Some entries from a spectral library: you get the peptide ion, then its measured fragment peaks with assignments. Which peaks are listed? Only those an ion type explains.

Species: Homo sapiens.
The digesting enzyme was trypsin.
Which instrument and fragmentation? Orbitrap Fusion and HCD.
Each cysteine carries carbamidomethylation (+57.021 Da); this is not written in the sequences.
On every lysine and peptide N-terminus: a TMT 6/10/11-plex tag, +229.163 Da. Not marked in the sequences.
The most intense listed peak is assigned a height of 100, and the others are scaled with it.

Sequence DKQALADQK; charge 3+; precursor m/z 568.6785
> pico 230.169 intens. 100 (cleaved tag)
> pico 345.195 intens. 17 (b1)
> pico 376.275 intens. 31 (y1)
> pico 393.234 intens. 10 (y5-H2O²⁺)
> pico 415.760 intens. 20 (b3²⁺)
> pico 451.277 intens. 30 (b4²⁺)
> pico 487.311 intens. 10 (y2-NH3)
> pico 504.334 intens. 34 (y2)
> pico 507.819 intens. 17 (b5²⁺)
> pico 543.337 intens. 10 (b6²⁺)
> pico 563.001 intens. 5 (p-NH3³⁺)
> pico 600.851 intens. 27 (b7²⁺)
> pico 619.361 intens. 12 (y3)
> pico 664.882 intens. 5 (b8²⁺)
> pico 680.419 intens. 7 (y8²⁺)
> pico 690.396 intens. 22 (y4)
> pico 803.482 intens. 10 (y5)
> pico 856.509 intens. 5 (y6-H2O)
> pico 874.516 intens. 9 (y6)
> pico 1200.698 intens. 5 (b7)
ID confidence: near certain, 99%

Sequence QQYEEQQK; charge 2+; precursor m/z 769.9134
> pico 230.169 intens. 100 (cleaved tag)
> pico 330.233 intens. 18 (a1)
> pico 358.227 intens. 38 (b1)
> pico 376.274 intens. 26 (y1)
> pico 422.153 intens. 5 (internal YEE)
> pico 458.293 intens. 7 (a2)
> pico 486.282 intens. 28 (b2)
> pico 504.333 intens. 18 (y2)
> pico 621.357 intens. 7 (a3)
> pico 632.389 intens. 11 (y3)
> pico 649.350 intens. 12 (b3)
> pico 778.391 intens. 15 (b4)
> pico 890.474 intens. 13 (y5)
> pico 907.436 intens. 20 (b5)
> pico 1035.490 intens. 13 (b6)
> pico 1053.530 intens. 17 (y6)
> pico 1163.559 intens. 14 (b7)
> pico 1164.568 intens. 15 (y7-NH3)
ID confidence: near certain, 99%